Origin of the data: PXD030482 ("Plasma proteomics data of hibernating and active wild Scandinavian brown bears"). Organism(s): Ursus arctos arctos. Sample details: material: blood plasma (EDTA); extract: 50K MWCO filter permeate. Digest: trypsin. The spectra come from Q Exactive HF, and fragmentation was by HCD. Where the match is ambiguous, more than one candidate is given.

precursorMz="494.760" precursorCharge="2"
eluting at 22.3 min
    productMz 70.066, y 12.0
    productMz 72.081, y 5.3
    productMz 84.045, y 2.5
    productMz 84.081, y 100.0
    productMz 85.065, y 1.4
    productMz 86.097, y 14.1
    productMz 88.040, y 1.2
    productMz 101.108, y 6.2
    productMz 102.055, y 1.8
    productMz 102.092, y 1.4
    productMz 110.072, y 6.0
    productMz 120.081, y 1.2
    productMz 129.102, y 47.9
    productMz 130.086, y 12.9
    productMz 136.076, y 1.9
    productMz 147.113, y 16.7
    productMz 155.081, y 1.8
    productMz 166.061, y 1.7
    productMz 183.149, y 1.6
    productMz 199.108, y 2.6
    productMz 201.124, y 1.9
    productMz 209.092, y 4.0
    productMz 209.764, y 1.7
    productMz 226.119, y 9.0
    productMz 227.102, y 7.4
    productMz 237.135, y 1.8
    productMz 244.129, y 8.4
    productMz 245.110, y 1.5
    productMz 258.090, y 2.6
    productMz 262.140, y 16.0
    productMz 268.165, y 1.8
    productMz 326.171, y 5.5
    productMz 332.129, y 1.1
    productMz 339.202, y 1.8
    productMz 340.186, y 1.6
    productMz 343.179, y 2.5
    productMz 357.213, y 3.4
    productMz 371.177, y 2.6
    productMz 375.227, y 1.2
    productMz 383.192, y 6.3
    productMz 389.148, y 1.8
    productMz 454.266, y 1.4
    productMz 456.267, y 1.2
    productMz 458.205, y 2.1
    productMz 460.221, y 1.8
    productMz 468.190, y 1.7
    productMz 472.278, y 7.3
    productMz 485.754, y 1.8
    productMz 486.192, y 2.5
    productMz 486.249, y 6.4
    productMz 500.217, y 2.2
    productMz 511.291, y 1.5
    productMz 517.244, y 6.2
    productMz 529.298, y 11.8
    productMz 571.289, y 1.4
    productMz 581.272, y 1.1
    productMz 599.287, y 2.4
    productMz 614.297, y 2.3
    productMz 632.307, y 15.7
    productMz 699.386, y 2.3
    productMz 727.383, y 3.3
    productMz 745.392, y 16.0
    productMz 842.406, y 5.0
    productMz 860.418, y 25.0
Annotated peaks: 147.113 [y1] | 262.140 [y2] | 375.227 [y3] | 472.278 [y4] | 529.298 [y5] | 632.307 [y6] | 745.392 [y7] | 860.418 [y8] | 244.129 [b2] | 357.213 [b3] | 460.221 [b4] | 517.244 [b5] | 614.297 [b6] | 727.383 [b7] | 842.406 [b8] | 129.102 [y1-H2O] | 130.086 [y1-NH3] | 454.266 [y4-H2O] | 511.291 [y5-H2O] | 226.119 [b2-H2O] | 227.102 [b2-NH3] | 339.202 [b3-H2O] | 340.186 [b3-NH3] | 500.217 [b5-NH3] | 101.108 [a1] | 699.386 [a7] | 485.754 [precursor-H2O 2+] | 486.249 [precursor-NH3 2+] | 155.081 [int(GP)] | 258.090 [int(CGP)] | 268.165 [int(GPL)] | 326.171 [int(PLD)] | 332.129 [int(DLC)] | 371.177 [int(LCGP)] | 383.192 [int(GPLD)] | 389.148 [int(DLCG)] | 70.066 [Imm-P] | 84.081 [Imm-K-NH3] | 86.097 [Imm-L/I] | 88.040 [Imm-D]
Ranked matches:
1) KDLCGPLDK (confidence 99%)
Modifications: none | Bond coverage: 8 of 8 | Measured neutral mass: 987.505 Da